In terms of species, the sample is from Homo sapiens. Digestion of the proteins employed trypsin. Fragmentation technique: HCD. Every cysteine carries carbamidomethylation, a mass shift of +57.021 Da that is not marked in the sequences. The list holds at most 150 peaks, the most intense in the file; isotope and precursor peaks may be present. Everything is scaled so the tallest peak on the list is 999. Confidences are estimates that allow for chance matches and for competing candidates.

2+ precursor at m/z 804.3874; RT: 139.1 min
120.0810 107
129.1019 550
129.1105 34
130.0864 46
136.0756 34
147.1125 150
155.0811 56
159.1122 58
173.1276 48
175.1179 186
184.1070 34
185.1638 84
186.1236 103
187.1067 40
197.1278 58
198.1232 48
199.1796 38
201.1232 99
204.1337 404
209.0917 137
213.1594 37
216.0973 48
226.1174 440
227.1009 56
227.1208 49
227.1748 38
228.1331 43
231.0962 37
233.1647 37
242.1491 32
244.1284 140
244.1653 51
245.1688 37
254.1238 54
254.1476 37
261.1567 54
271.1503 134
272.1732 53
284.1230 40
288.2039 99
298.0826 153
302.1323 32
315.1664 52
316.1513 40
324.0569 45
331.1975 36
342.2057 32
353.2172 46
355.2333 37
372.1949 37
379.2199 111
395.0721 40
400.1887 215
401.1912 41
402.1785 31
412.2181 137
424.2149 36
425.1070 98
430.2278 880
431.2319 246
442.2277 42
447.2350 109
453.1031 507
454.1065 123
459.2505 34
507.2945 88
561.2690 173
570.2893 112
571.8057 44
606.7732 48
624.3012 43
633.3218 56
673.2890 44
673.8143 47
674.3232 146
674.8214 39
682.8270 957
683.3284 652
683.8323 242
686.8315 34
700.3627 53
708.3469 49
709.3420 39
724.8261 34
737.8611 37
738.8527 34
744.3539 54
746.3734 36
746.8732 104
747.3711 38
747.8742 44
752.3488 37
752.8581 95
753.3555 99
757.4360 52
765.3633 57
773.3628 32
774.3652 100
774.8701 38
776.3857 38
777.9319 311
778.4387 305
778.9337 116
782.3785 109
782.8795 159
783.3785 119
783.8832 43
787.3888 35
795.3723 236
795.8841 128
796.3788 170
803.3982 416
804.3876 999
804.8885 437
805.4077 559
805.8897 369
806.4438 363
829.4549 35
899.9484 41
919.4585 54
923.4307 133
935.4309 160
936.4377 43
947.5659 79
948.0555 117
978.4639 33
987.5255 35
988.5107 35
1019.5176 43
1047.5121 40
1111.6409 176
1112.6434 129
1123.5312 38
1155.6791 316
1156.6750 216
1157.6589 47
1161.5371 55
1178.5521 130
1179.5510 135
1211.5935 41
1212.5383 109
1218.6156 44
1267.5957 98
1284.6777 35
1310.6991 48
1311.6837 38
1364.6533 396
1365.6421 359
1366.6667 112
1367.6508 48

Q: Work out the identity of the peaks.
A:
147.11 → y1
204.13 → y2
430.23 → y4
561.27 → y5
708.35 → y6
795.37 → y7
923.43 → y8
1123.53 → y10
1267.60 → y12
1364.65 → y13
682.83 → y13^2+
746.87 → y14^2+
244.13 → b2
1047.51 → b10
1178.55 → b11
129.10 → y1-H2O
130.09 → y1-NH3
186.12 → y2-H2O
187.11 → y2-NH3
315.17 → y3-H2O
316.15 → y3-NH3
412.22 → y4-H2O
673.81 → y13-H2O^2+
674.32 → y13-NH3^2+
737.86 → y14-H2O^2+
226.12 → b2-H2O
227.10 → b2-NH3
1161.54 → b11-NH3
1019.52 → a10
795.88 → p-NH3^2+
804.39 → p^2+
155.08 → int. PG
173.13 → int. SL-CO
201.12 → int. SL
216.10 → int. QS
242.15 → int. LQ
284.12 → int. PEG
442.23 → int. PGSSL
570.29 → int. PGSSLQ
120.08 → imm(F)
227.12 → b2-H2O 13C
431.23 → y4 13C
674.82 → y13-NH3^2+ 13C
683.33 → y13^2+ 13C
683.83 → y13^2+ 13C2
747.37 → y14^2+ 13C
747.87 → y14^2+ 13C2
796.38 → p-NH3^2+ 13C
804.89 → p^2+ 13C
1179.55 → b11 13C

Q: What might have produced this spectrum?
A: DKPGSSLQSFMPEGK (prob. 0.99)